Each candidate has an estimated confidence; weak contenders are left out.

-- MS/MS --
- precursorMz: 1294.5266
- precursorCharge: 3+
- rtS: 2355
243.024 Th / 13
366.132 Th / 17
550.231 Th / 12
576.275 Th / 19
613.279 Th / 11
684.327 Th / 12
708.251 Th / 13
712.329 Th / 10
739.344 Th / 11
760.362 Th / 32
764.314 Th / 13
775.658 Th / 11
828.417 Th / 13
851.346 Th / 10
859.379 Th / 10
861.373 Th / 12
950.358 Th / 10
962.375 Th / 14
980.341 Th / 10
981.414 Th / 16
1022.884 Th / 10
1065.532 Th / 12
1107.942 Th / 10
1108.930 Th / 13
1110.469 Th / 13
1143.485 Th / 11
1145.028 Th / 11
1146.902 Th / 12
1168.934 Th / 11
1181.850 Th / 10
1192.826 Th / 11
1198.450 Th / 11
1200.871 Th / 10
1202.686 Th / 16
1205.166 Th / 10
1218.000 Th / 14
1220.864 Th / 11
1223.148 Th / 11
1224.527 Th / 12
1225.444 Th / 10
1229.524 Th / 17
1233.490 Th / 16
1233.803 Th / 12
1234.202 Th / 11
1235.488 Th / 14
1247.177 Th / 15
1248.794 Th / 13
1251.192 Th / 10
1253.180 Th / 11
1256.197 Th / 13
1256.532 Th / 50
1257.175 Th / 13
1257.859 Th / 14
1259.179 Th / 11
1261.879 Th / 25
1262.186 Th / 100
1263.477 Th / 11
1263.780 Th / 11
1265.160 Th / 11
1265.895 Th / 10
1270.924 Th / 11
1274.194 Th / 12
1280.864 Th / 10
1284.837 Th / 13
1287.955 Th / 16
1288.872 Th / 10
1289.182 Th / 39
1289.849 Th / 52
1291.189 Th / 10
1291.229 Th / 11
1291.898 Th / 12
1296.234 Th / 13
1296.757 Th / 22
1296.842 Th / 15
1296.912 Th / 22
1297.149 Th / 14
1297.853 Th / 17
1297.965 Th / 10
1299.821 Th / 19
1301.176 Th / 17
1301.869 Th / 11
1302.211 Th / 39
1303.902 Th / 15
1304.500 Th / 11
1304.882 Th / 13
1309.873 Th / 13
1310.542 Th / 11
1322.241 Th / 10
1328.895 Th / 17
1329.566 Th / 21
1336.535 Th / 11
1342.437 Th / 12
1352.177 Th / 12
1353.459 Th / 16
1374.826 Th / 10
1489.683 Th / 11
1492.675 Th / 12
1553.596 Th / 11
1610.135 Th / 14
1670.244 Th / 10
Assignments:
  1336.535 y23^2
  1610.135 y28^2
  764.314 b7
  851.346 b8 +S
  708.251 y12-NH3^2
  962.375 b9-H2O
  1108.930 b20-H2O^2
  1553.596 b27-NH3^2
  1261.879 p-H3PO4^3
  1288.872 p-NH3^3
ID: M[Oxidation]AETVDTSEMVNGATEQRTS[Phospho]SKES[Phospho]S[Phospho]PIPSPTSDR
Probability: 15%
Lower-ranked matches: M[Oxidation]AETVDTSEMVNGATEQRTS[Phospho]SKES[Phospho]SPIPS[Phospho]PTSDR 15%; M[Oxidation]AETVDTSEMVNGATEQRT[Phospho]SSKES[Phospho]S[Phospho]PIPSPTSDR 5%; M[Oxidation]AETVDTSEMVNGATEQRT[Phospho]SSKES[Phospho]SPIPS[Phospho]PTSDR 5%; something else 60%

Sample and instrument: Material from Homo sapiens was analysed. Protease used: trypsin. Source instrument: autoflex.